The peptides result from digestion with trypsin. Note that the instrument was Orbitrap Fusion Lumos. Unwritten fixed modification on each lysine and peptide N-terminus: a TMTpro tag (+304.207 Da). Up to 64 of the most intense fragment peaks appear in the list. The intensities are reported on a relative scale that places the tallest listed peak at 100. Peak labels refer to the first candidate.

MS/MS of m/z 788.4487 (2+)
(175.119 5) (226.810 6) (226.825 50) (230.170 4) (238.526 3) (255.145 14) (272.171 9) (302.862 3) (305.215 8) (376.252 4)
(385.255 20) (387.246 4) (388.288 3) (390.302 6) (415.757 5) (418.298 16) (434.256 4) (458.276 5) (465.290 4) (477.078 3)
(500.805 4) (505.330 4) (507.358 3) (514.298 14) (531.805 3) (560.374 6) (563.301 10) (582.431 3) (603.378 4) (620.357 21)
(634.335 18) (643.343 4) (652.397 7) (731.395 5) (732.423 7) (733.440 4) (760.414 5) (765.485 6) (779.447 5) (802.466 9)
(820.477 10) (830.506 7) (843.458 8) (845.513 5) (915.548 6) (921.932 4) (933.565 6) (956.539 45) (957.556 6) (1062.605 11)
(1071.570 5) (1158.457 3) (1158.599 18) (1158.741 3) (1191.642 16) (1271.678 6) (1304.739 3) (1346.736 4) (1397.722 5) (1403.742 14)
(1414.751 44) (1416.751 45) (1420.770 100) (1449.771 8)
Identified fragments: 175.119 = y1+ +R | 272.171 = y2+ +P | 385.255 = y3+ +L | 514.298 = y4+ +E | 643.343 = y5+ +E | 843.458 = y7+ +SL | 956.539 = y8+ +I | 1071.570 = y9+ +D | 1158.599 = y10+ +S | 418.298 = b1+ +L | 505.330 = b2+ +S | 620.357 = b3+ +D | 733.440 = b4+ +I | 820.477 = b5+ +S | 933.565 = b6+ +L | 1062.605 = b7+ +E | 1191.642 = b8+ +E | 1304.739 = b9+ +L | 255.145 = y2-NH3+ | 802.466 = b5-H2O+ | 915.548 = b6-H2O+ | 390.302 = a1+ | 779.447 = p-H2O++ | 305.215 = whole tag
Call: LSDISLEELPR [high]
Modifications: only the fixed ones
Molecular formula: C63[13C]7H119N15[15N]2O23
Calculated mass: 1574.8840 Da
Matched intensity: 38%
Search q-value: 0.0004
Residues whose order the peaks leave open: none